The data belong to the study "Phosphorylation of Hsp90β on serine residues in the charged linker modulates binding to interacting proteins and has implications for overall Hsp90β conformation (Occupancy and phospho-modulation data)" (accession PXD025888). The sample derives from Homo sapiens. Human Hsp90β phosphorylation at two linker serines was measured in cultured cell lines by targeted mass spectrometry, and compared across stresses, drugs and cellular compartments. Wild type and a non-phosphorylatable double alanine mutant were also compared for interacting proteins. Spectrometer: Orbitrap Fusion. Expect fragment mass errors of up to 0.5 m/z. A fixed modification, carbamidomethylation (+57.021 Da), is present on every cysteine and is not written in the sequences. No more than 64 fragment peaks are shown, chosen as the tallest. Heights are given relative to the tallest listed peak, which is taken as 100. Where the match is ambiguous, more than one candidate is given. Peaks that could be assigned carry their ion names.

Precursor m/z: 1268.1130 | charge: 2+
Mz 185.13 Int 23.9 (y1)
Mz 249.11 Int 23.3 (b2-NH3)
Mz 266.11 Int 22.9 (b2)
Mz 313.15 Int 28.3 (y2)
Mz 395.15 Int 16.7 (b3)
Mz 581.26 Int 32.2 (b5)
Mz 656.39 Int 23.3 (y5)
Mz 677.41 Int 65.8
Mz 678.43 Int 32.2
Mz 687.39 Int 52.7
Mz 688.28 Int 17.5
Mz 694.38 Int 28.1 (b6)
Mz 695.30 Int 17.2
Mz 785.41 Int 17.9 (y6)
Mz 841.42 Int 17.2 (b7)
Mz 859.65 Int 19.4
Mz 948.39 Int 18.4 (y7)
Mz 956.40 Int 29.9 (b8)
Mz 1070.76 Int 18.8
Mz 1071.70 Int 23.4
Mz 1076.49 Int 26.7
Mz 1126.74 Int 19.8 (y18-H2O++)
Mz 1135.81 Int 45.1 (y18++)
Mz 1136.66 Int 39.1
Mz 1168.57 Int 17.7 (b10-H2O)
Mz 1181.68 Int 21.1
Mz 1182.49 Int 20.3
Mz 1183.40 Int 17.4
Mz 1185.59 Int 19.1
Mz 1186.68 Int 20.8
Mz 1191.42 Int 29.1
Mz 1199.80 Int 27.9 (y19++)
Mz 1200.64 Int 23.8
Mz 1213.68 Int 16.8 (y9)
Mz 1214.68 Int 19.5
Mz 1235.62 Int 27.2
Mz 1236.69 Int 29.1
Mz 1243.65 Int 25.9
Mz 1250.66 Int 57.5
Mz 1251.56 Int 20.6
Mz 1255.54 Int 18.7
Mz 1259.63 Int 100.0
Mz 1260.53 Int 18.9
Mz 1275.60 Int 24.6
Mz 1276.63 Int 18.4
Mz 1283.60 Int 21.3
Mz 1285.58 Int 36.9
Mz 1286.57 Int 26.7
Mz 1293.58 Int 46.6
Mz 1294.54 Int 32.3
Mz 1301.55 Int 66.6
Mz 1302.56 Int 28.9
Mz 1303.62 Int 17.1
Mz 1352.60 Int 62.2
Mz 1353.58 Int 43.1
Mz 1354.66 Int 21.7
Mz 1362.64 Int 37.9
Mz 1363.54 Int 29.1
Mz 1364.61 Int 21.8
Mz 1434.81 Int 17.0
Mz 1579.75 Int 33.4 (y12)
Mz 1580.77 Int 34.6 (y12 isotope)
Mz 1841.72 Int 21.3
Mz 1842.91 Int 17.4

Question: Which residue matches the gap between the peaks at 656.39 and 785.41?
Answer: gap=129.02; residue=glutamate (E); residue mass=129.04

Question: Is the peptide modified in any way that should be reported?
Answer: Yes, a heavy SILAC label on K11, a heavy SILAC label on K13 and a heavy SILAC label on R20.

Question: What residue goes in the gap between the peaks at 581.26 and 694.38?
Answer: A difference of 113.12 is observed; it matches leucine or isoleucine (L/I), residue mass 113.08.

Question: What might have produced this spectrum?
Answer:
- HQEGEIFDTEK(+8.01)EK(+8.01)YEITEQR(+10.01) (confident, 99%)

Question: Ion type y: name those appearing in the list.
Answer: y1, y2, y5, y6, y7, y9, y12, y18 and y19.

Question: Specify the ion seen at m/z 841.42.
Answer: m/z 841.42 is assigned as b7, that is, the first 7 residues (HQEGEIF), charge 1+.

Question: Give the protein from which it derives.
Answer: Large ribosomal subunit protein eL6 (RPL6, Q02878), residues 227 to 246.

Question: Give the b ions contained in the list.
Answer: b2, b3, b5, b6, b7 and b8.